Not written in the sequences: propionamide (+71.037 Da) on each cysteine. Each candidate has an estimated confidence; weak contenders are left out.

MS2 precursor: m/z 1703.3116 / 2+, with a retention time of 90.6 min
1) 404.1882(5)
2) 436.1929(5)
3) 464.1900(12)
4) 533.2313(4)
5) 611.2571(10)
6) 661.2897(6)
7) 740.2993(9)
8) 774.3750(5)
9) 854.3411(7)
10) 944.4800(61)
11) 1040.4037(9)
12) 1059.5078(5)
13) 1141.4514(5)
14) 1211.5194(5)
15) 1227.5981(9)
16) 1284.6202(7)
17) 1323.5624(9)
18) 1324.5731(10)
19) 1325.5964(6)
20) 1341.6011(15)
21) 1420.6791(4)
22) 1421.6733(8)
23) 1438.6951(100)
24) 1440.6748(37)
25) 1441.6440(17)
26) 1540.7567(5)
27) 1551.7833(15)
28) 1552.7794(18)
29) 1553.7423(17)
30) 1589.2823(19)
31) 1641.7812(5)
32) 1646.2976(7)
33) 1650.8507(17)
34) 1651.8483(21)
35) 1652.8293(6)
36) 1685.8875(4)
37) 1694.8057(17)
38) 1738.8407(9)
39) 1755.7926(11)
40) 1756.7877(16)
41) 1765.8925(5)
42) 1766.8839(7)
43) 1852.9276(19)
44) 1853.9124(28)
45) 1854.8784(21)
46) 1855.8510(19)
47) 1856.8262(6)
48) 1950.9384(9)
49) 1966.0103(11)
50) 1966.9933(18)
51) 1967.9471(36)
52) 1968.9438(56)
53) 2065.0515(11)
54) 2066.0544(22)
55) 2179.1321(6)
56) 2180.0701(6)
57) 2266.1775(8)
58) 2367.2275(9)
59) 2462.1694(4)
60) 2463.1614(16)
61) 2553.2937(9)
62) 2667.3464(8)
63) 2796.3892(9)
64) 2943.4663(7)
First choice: DNPHFENGETSIVISDVLPGGPADGLLQENDR (confidence 0.99)
Modifications: none
Mass error: -1.0 ppm
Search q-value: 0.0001
Species: Homo sapiens
Neutral mass: 3404.609 Da
Interpreted peaks: y3 404.19; y4 533.23; y5 661.29; y6 774.38; y8 944.48; y9 1059.51; y11 1227.60; y12 1284.62; y14 1438.70; y15 1551.78; y16 1650.85; y17 1765.89; y18 1852.93; y19 1966.01; y20 2065.05; b4 464.19; b5 611.26; b6 740.30; b7 854.34; b9 1040.40; b10 1141.45; b14 1553.74; b16 1755.79; b17 1854.88; b18 1967.95; b24 2462.17; y14-18 1420.68; y14-17 1421.67; b12-18 1323.56; b18-17 1950.94; a4 436.19; p-17^2 1694.81; b12-18 iso1 1324.57; y15 iso1 1552.78; y16 iso1 1651.85; b16 iso1 1756.79; y17 iso1 1766.88; b18 iso1 1968.94; y20 iso1 2066.05

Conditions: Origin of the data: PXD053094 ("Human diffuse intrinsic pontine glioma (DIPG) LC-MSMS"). The origin of the sample is Homo sapiens. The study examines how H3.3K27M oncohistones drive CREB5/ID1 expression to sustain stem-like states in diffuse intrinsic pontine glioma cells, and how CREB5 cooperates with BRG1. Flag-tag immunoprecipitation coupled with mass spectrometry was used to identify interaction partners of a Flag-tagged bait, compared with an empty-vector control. Sample details: material: anti-Flag immunoprecipitate from whole-cell lysate; extract: Flag affinity pull-down, SDS-PAGE gel bands. The enzyme used for digestion was trypsin. Instrument and fragmentation method: Q Exactive HF, HCD.